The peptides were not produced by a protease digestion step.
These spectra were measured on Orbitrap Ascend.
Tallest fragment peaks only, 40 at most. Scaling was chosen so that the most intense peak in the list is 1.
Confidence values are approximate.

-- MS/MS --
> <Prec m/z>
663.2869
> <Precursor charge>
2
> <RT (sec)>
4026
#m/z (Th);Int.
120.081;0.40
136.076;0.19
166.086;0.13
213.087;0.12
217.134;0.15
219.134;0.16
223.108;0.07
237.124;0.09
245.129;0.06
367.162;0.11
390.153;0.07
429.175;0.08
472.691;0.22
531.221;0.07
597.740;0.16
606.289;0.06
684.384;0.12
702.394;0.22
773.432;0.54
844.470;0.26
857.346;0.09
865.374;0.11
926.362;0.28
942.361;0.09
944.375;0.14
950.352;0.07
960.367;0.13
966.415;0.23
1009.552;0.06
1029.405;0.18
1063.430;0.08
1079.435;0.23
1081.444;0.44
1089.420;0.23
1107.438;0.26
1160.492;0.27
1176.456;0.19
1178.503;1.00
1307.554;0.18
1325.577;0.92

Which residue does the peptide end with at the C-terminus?
Leucine or isoleucine, i.e. L/I.

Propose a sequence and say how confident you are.
FPDTGSDHSYSL [0.99]

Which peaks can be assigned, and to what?
120.081: immonium F | 136.076: immonium Y | 213.087: internal PD | 217.134: a2 | 219.134: y2 | 245.129: b2 | 429.175: b8++ | 472.691: b9++ | 597.740: b11++ | 606.289: y5 | 857.346: b8 | 865.374: y8 | 926.362: b9-H2O | 944.375: b9 | 966.415: y9 | 1063.430: y10-H2O | 1081.444: y10 | 1089.420: b10-H2O | 1107.438: b10 | 1160.492: y11-H2O | 1176.456: b11-H2O | 1178.503: y11

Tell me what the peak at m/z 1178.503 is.
The ion at m/z 1178.503 is y11, corresponding to the last 11 residues (PDTGSDHSYSL), charge 1+.

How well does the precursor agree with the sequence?
Compared with the calculated m/z (663.2859), the error amounts to +1.6 ppm.

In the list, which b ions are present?
b2, b8, b9, b10 and b11.

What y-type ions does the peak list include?
y2, y5, y8, y9, y10 and y11.